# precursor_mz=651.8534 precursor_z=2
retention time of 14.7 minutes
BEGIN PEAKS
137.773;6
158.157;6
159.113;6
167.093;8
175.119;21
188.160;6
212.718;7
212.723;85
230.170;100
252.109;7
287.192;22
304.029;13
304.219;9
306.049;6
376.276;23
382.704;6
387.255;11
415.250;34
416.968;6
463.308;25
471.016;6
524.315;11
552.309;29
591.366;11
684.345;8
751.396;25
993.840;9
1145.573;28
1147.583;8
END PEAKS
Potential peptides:
  [+229.1629]-GQHC[+57.0215]QSK[+229.1629] | 0.99
Mods: a TMT 6/10/11-plex tag on the N-terminus, carbamidomethylation on C4 and a TMT 6/10/11-plex tag on K7
Chemical formula: C48[13C]8H93N15[15N]2O16S
Calculated mass: 1301.6916 Da
Mass error: +0.5 ppm
Backbone bonds with an ion: 6 of 6
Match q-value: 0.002
Precursor neutral mass: 1301.692 Da
Order not shown by the fragments: none
Fragment ions:
| m/z | ion |
|---|---|
| 230.170 | cleaved tag |
| 287.192 | b1 |
| 376.276 | y1 |
| 387.255 | a2 |
| 415.250 | b2 |
| 463.308 | y2 |
| 524.315 | a3 |
| 552.309 | b3 |
| 591.366 | y3 |
| 751.396 | y4 |

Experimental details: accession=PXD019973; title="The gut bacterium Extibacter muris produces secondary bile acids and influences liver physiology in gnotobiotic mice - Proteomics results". The sample originates from Mus musculus. Experimental condition: material: liver. For digestion, trypsin was used. The instrument used was Q Exactive HF.